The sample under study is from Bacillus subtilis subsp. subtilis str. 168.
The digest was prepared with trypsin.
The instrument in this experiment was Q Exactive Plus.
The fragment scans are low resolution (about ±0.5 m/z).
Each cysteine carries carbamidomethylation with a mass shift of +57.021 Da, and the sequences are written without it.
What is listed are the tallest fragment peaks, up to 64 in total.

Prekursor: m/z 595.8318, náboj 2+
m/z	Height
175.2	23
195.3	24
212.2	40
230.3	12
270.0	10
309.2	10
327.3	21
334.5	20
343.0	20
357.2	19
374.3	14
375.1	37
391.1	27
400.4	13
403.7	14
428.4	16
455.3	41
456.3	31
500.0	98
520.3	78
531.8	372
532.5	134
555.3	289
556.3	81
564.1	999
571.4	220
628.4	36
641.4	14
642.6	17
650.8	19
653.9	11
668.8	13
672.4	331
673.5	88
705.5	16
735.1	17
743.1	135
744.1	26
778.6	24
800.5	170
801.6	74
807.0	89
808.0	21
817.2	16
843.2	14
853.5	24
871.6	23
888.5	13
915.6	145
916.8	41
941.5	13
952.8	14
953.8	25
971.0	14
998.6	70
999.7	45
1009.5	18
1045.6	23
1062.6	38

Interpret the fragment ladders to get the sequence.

The precursor sits at m/z 595.8318 with charge 2+, so the neutral mass is 1189.649 Da.

y ladder from the C-terminus, baseline water + proton = 19.018:
y1 175.2: +156.2 = R
y3 375.1: +199.9 = a gap consistent with A + E, or L/I + S, or T + V
y5 571.4: +196.3 = a gap consistent with P + V
y6 672.4: +101.0 = T
y7 800.5: +128.1 = K/Q
y8 915.6: +115.1 = D
y9 1062.6: +147.0 = possibly F, or M(+15.99)
Delta (MH+ - last y): 128.1 = K/Q

From these steps alone: (K/Q)<gap 147.0>D(K/Q)T<gap 196.3><gap 199.9>R.

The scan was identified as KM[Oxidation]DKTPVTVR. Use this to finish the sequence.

147.0: M[Oxidation], 147.035 by calculation
196.3: PV, 196.121 by calculation
199.9: TV, 200.116 by calculation
Calculated mass 1189.649 Da; observed 1189.649 Da.

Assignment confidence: confident
Labelled peaks: y9²⁺ (531.8); y6 (672.4); y5 (571.4); y7 (800.5); y8 (915.6); b9-H2O²⁺ (500.0); y6 iso1 (673.5); y7 iso1 (801.6); b9-H2O (998.6); y8 iso1 (916.8); y9 (1062.6); y3 (375.1); b3 (391.1); y1 (175.2); y9-NH3 (1045.6)